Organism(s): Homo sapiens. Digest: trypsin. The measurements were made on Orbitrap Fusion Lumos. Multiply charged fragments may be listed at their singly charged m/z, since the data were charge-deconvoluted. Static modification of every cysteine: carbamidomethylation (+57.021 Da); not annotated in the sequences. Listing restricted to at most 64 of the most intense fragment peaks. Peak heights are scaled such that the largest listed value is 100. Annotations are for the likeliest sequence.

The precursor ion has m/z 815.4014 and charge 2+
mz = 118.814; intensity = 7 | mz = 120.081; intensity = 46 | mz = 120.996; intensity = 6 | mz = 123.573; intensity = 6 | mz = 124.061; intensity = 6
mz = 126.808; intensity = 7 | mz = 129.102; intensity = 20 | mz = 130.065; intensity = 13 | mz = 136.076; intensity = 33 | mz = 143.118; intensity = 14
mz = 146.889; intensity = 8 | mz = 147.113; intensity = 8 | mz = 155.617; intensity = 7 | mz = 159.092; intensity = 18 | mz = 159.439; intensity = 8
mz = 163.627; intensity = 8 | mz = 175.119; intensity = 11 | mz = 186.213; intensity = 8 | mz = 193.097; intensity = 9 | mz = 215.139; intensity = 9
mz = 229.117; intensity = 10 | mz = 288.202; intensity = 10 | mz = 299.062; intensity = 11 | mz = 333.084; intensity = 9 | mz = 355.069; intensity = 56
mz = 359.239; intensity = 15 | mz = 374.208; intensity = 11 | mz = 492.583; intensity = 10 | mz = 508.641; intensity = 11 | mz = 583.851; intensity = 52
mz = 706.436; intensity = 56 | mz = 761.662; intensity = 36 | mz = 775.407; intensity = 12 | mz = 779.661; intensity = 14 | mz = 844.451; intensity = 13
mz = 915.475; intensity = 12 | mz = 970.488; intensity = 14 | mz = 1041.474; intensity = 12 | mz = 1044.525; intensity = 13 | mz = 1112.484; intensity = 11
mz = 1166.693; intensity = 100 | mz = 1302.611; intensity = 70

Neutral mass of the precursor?
It is 1628.788 Da, since (m/z − 1.00728) × 2 gives that value.

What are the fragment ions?
175.119 (y1), 229.117 (b2), 288.202 (y2), 359.239 (y3), 844.451 (y8), 1044.525 (y10), 1302.611 (y12)

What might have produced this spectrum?
1. DLVEEEAEEAGVALR, probability 0.99

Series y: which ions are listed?
y1, y2, y3, y8, y10 and y12.